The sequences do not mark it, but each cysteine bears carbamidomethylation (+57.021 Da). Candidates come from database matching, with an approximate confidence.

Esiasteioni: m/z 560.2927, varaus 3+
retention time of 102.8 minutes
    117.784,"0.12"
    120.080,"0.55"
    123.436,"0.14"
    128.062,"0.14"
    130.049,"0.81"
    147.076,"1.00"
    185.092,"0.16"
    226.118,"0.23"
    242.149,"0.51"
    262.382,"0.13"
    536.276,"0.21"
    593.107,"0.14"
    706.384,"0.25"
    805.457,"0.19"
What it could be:
1. LQTEAQLQSFITTAQ [60%]
2. something unlisted [40%]
Neutral mass: 1677.856 Da
Peak labels:
    117.784,"0.12" = unassigned
    120.080,"0.55" = immonium F
    123.436,"0.14" = unassigned
    128.062,"0.14" = unassigned
    130.049,"0.81" = y1-NH3
    147.076,"1.00" = y1
    185.092,"0.16" = unassigned
    226.118,"0.23" = unassigned
    242.149,"0.51" = b2
    262.382,"0.13" = unassigned
    536.276,"0.21" = unassigned
    593.107,"0.14" = unassigned
    706.384,"0.25" = unassigned
    805.457,"0.19" = unassigned

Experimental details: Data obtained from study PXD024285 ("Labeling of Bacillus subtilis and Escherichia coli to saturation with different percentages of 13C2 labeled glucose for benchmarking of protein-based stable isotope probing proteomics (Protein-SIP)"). The study covers Escherichia coli and Bacillus subtilis subsp. subtilis 6051-HGW. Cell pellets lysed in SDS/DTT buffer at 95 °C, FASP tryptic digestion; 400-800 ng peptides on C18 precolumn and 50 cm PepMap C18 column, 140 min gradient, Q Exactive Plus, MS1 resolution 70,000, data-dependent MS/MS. The peptides result from digestion with trypsin. Fragmentation by HCD; spectra measured on Q Exactive Plus.